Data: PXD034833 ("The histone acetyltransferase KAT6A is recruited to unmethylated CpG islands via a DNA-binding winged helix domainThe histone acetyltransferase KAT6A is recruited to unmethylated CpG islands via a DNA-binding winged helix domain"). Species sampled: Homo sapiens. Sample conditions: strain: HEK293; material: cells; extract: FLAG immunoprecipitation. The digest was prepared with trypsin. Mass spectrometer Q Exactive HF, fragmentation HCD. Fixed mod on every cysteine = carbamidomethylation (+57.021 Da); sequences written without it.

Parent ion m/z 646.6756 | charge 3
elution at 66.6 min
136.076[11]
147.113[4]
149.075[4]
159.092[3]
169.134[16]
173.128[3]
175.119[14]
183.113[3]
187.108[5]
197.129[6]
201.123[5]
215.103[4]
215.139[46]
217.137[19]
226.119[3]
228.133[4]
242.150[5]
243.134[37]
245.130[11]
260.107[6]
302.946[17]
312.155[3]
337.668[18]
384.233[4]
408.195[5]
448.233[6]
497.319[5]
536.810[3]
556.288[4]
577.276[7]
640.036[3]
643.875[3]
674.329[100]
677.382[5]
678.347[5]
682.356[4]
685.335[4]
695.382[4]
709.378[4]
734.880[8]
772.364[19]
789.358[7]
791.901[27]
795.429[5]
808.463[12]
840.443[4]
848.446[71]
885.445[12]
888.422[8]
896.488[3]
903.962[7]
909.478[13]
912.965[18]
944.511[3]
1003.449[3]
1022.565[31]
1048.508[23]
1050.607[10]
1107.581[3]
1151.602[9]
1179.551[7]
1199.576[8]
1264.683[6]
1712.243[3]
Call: LQ(deam)LNLRPVDVDPECLR
Estimated confidence: 0.99
Chemical formula: C83H140N24O27S
Intensity explained: 60%
Species: Homo sapiens
Precursor neutral mass: 1937.005 Da
Stretches of unproven order: P7-V8, C14-L15
Annotated peaks:
175.119 → y1
448.233 → y3
577.276 → y4
674.329 → y5
337.668 → y5²⁺
789.358 → y6
888.422 → y7
1003.449 → y8
1199.576 → y10
678.347 → y11²⁺
734.880 → y12²⁺
791.901 → y13²⁺
848.446 → y14²⁺
912.965 → y15²⁺
243.134 → b2
1264.683 → b11
903.962 → y15-H2O²⁺
215.139 → a2
169.134 → internal PV-CO
187.108 → internal VD-CO
197.129 → internal PV
215.103 → internal VD
228.133 → internal LN
312.155 → internal PVD
384.233 → internal NLR
497.319 → internal LNLR